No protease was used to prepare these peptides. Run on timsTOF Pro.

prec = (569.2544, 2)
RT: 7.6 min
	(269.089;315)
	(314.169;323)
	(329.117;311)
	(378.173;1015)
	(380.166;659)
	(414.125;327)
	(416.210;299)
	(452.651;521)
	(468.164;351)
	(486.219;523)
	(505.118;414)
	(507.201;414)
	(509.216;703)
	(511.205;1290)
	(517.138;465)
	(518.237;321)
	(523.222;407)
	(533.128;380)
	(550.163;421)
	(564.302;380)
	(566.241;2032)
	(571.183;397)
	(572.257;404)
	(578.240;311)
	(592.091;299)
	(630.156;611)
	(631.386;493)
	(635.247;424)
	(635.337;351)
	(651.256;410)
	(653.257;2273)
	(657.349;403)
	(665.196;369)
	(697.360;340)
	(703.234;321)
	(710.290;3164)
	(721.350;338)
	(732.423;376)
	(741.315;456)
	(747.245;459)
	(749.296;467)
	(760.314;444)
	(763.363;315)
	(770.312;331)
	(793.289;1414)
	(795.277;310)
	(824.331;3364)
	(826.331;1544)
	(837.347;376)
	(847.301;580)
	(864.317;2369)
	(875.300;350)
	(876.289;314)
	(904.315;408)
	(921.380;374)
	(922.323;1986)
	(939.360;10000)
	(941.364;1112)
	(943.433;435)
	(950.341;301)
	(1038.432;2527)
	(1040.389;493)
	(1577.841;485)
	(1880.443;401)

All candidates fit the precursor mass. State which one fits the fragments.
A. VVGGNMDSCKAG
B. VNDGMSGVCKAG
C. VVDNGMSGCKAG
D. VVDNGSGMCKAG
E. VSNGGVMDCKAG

Choice D (VVDNGSGMCKAG).

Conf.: 99%
Peak assignments:
m/z 314.169: b3
m/z 378.173: y4
m/z 509.216: y5
m/z 511.205: y11-NH3 2+
m/z 523.222: b11-NH3 2+
m/z 566.241: y6
m/z 572.257: b6
m/z 710.290: y8
m/z 760.314: b8
m/z 824.331: y9
m/z 922.323: y10-NH3
m/z 939.360: y10
m/z 1038.432: y11